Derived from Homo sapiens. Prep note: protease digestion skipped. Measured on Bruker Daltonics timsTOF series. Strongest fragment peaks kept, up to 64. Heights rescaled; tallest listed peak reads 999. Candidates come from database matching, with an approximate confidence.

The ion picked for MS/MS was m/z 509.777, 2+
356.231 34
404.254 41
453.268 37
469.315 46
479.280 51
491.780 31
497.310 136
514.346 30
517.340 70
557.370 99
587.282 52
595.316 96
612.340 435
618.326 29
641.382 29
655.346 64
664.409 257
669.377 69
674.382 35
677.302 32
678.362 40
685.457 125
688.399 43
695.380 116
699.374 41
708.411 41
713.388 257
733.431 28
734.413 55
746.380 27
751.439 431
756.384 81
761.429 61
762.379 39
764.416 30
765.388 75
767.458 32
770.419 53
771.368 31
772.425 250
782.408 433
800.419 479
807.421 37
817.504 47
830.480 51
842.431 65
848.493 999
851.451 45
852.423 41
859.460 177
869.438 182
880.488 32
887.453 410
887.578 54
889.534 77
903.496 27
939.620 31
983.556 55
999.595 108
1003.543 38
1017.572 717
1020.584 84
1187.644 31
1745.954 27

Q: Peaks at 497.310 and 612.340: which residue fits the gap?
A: The spacing comes out at 115.030. That corresponds to aspartate (D), residue mass 115.027.

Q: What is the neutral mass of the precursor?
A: That works out to 1017.539 Da: (m/z − 1.00728) × 2.

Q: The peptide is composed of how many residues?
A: 9 residues in total.

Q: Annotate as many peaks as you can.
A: 356.231 [a3] | 469.315 [a4] | 497.310 [b4] | 595.316 [b5-NH3] | 612.340 [b5] | 695.380 [b6-H2O] | 713.388 [b6] | 772.425 [a7] | 782.408 [b7-H2O] | 800.419 [b7] | 859.460 [a8] | 869.438 [b8-H2O] | 887.453 [b8]

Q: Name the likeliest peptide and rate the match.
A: QRVLDTSSL
Reliability: near certain, 99%

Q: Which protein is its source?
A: Regulatory-associated protein of mTOR (RPTOR, Q8N122), residues 848 to 856.